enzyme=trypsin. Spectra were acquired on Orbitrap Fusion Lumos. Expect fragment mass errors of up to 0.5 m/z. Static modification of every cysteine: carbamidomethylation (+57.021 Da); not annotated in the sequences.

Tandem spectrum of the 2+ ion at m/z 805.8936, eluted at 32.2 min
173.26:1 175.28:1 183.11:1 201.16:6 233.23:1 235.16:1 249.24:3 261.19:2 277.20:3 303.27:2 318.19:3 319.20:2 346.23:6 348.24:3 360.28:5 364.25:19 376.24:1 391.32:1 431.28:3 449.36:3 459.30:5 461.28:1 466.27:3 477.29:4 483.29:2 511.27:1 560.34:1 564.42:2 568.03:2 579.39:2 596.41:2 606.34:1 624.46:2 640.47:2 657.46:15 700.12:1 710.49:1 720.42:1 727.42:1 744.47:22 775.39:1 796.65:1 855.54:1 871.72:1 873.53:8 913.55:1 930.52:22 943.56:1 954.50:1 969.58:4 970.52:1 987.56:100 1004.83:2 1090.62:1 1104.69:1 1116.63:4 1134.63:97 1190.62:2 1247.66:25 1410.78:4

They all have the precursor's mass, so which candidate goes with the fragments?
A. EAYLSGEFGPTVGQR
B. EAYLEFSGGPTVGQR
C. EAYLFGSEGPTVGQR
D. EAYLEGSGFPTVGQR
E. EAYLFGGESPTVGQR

E
b and y ions matched in the spectrum: 17 for A, 16 for B, 17 for C, 17 for D and 19 for E.

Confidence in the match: 0.99
Peak annotations: 303.27 (y2), 360.28 (y3), 560.34 (y5), 657.46 (y6), 744.47 (y7), 873.53 (y8), 930.52 (y9), 987.56 (y10), 1134.63 (y11), 568.03 (y11(2+)), 1247.66 (y12), 1410.78 (y13), 201.16 (b2), 364.25 (b3), 477.29 (b4), 954.50 (b9), 969.58 (y10-H2O), 1116.63 (y11-H2O), 346.23 (b3-H2O), 449.36 (a4), 596.41 (a5)